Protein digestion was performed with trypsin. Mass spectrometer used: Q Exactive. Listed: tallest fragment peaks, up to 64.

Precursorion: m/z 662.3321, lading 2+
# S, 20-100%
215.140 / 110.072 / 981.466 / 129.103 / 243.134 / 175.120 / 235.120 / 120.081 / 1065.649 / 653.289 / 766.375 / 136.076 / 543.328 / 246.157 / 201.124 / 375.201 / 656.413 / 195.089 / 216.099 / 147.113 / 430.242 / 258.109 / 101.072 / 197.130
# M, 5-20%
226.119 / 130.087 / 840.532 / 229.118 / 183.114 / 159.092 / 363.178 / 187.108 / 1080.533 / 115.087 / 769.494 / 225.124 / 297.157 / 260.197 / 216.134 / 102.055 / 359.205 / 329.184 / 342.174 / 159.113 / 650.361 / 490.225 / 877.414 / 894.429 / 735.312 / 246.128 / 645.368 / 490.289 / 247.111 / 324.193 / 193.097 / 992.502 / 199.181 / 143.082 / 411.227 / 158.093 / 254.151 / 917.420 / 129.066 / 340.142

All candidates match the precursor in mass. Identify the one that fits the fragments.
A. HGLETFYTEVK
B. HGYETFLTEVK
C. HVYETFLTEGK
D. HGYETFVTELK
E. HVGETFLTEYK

Selected: D, HGYETFVTELK. In terms of matched b and y ions, the counts are 2 for A, 3 for B, 1 for C, 5 for D and 1 for E.

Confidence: fairly high
Explained peaks: imm. E 102.055, imm. H 110.072, imm. F 120.081, y1-H2O 129.103, y1-NH3 130.087, imm. Y 136.076, y1 147.113, b2 195.089, y2 260.197, b3-H2O 340.142, y4 490.289, b6 735.312, b8-H2O 917.420
Probably mixed in: ELVSQIYDEAR [z=2] - y1 175.120, b2 243.134, y2 246.157, y3 375.201, y4 490.225, y5 653.289, y6 766.375, y7 894.429, y8 981.466, y9 1080.533